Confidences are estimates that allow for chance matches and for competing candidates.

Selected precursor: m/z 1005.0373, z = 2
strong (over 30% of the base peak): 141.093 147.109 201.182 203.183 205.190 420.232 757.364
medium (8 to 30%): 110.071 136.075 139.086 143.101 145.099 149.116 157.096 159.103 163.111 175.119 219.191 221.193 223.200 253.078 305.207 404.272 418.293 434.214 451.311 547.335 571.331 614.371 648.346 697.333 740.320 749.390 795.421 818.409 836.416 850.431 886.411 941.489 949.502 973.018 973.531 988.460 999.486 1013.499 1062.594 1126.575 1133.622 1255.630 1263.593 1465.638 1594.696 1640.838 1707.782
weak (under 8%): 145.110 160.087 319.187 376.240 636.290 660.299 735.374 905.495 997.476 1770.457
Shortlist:
1) (+304.21)-DLDSTILAM(+15.99)DYK(+304.21), 0.99
Chemical formula: C74[13C]14H145N19[15N]2O29S; Backbone bonds with an ion: 9 of 11; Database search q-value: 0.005; Precursor neutral mass: 2008.060 Da
Assigned peaks: 451.311: y1 +K(+304.21), 614.371: y2 +Y, 795.421: y11++, 420.232: b1 +(+304.21)-D, 648.346: b3 +LD, 735.374: b4 +S, 836.416: b5 +T, 949.502: b6 +I, 1062.594: b7 +L, 1133.622: b8 +A, 818.409: b5-H2O, 136.075: imm. Y, 305.207: tag ion

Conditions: The analysed material came from Penaeus vannamei. Experimental condition: material: hepatopancreas; treatment: white spot syndrome virus infection; time: 12 h post infection. Proteolysis was carried out with trypsin. MS used: Q Exactive HF.